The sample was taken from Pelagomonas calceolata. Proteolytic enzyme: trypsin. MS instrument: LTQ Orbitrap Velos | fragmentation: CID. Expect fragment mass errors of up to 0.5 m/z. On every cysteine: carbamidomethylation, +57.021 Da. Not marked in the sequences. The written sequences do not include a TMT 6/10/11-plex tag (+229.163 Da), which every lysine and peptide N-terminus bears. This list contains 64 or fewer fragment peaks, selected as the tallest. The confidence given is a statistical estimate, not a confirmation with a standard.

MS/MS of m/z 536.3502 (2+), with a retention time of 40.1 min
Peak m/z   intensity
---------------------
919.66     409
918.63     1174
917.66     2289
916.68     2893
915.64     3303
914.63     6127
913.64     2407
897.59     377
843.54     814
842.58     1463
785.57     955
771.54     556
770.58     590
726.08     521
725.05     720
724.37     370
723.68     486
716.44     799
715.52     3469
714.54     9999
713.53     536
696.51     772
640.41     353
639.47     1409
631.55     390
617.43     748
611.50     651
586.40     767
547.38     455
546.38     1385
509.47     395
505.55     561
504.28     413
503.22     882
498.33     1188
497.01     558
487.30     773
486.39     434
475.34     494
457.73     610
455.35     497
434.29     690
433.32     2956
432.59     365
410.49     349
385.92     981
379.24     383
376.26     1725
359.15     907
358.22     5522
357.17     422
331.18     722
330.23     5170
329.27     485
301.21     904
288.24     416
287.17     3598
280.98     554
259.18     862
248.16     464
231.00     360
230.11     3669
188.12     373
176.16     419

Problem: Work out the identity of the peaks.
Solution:
| m/z | ion |
|---|---|
| 376.26 | y1 |
| 433.32 | y2 |
| 546.38 | y3 |
| 617.43 | y4 |
| 714.54 | y5 |
| 785.57 | y6 |
| 287.17 | b1 |
| 358.22 | b2 |
| 455.35 | b3 |
| 639.47 | b5 |
| 259.18 | a1 |
| 330.23 | a2 |
| 498.33 | a4 |
| 359.15 | b2 13C |
| 434.29 | y2 13C |
| 547.38 | y3 13C |
| 640.41 | b5 13C |
| 715.52 | y5 13C |

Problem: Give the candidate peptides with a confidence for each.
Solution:
  GAPALGK: very strong

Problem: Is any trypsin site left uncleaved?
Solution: Zero missed sites.

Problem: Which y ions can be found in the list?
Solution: y1, y2, y3, y4, y5 and y6.

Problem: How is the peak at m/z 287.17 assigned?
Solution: m/z 287.17: b1, the first residue (G), charge 1+.

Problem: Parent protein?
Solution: Uncharacterized protein (PCAL00307_LOCUS11540, A0A7S3ZW96), residues 360 to 366.